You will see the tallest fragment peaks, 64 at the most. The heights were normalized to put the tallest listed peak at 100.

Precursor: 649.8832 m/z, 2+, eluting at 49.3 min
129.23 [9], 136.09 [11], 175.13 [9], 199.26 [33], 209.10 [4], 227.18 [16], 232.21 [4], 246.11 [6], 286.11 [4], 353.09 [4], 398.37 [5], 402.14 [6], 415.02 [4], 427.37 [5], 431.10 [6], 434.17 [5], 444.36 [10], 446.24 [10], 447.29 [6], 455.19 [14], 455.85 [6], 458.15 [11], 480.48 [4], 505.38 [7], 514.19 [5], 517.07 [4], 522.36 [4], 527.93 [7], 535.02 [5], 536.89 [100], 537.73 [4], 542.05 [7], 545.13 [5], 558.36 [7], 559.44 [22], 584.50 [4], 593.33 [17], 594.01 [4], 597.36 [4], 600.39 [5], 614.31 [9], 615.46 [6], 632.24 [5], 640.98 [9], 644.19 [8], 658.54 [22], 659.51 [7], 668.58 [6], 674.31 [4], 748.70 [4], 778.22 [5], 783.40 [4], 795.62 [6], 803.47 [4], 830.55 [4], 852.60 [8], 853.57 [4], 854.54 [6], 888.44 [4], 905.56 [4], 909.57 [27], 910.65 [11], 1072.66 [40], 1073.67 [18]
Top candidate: LIYGGHVISLAR - high
PTMs: none
Monoisotopic mass: 1297.7507 Da
Mass error: +0.9 ppm
Matched intensity: 63%
Observed mass: 1297.752 Da
Residues whose order the peaks leave open: S9-L10
What each peak is: 136.09 Imm-Y | 175.13 y1 | 199.26 a2 | 209.10 b2-18 | 227.18 b2 | 246.11 y2 | 398.37 y7^2+ | 446.24 y4 | 455.19 y9^2+ | 536.89 y10^2+ | 559.44 y5 | 593.33 y11^2+ | 640.98 precursor-18^2+ | 658.54 y6 | 659.51 y6 M+1 | 795.62 y7 | 852.60 y8 | 909.57 y9 | 910.65 y9 M+1 | 1072.66 y10 | 1073.67 y10 M+1

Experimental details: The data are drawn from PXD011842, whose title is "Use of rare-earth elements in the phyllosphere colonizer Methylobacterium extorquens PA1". The sample derives from Methylorubrum extorquens PA1. Sample details: strain: PA1; material: bacterial cells. Protein cleavage by trypsin. Mass spectrometer Orbitrap Fusion, fragmentation HCD. Fragment tolerance: 0.5 m/z.